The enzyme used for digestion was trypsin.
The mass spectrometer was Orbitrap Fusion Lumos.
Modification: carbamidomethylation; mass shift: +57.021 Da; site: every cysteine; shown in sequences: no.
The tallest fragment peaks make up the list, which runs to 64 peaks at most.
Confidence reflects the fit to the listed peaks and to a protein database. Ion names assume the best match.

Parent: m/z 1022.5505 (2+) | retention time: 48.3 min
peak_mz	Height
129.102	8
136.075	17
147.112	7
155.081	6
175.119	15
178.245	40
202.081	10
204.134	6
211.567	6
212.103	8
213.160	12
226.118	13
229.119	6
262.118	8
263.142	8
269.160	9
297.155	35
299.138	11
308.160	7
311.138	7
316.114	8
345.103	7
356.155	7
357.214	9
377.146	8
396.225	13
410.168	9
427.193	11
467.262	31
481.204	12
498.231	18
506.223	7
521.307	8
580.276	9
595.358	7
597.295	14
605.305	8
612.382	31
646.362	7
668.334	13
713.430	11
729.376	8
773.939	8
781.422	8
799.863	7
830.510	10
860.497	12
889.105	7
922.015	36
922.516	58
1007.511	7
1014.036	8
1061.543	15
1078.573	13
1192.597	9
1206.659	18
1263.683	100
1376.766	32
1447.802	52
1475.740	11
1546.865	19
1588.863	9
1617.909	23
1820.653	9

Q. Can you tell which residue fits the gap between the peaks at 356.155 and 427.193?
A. For a gap of 71.038, the match is alanine (A), with residue mass 71.037.

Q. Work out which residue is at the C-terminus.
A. That is arginine (R).

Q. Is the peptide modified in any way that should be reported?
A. Yes, dioxidation on W12.

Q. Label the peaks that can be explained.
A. {"internal PG": 155.081, "y1": 175.119, "b2": 202.081, "internal NP": 212.103, "internal PGA": 226.118, "internal PGAA": 297.155, "b3": 299.138, "b4": 356.155, "internal PGAAV": 396.225, "b5-NH3": 410.168, "b5": 427.193, "internal PGAAVA": 467.262, "b6-NH3": 481.204, "b6": 498.231, "b7-NH3": 580.276, "y6-NH3": 595.358, "b7": 597.295, "y6": 612.382, "b8": 668.334, "y7": 713.430, "y14^2": 773.939, "b9": 781.422, "y8": 860.497, "y18^2": 922.015, "y18^2 isotope": 922.516, "precursor-NH3^2": 1014.036, "y9-NH3": 1061.543, "y9": 1078.573, "y10": 1206.659, "y11": 1263.683, "y12": 1376.766, "y13": 1447.802, "y14": 1546.865, "y15": 1617.909}

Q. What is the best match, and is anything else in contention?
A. SNPGAAVAIGKW[+31.9898]FTPGLGLR - highly likely

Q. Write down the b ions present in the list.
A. b2, b3, b4, b5, b6, b7, b8 and b9.